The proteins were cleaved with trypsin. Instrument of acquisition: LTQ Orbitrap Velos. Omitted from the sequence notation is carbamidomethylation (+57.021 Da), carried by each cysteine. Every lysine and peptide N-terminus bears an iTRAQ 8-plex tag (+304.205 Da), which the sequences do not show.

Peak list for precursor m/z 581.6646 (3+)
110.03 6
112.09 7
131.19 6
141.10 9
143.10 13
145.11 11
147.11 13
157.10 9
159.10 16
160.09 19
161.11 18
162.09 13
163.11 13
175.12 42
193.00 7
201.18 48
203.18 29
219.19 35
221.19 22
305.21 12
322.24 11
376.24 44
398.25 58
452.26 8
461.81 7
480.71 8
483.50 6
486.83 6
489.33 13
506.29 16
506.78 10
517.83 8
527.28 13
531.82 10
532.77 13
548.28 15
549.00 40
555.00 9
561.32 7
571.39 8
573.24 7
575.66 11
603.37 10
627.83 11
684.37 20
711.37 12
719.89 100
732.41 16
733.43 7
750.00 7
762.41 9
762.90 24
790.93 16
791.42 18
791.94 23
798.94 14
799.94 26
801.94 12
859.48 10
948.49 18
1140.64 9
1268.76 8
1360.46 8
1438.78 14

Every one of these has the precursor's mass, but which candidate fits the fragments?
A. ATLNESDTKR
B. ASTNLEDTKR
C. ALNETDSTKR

Candidate C, ALNETDSTKR. Matched b and y fragment ions: 3 for A, 3 for B and 10 for C.

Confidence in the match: 0.99
Marked peaks: {"175.12": "y1", "398.25": "y4^2", "506.29": "y6^2", "627.83": "y8^2", "684.37": "y9^2", "376.24": "b1", "489.33": "b2", "603.37": "b3", "732.41": "b4", "948.49": "b6", "575.66": "precursor-H2O^3", "112.09": "Imm-R-NH3", "305.21": "tag ion"}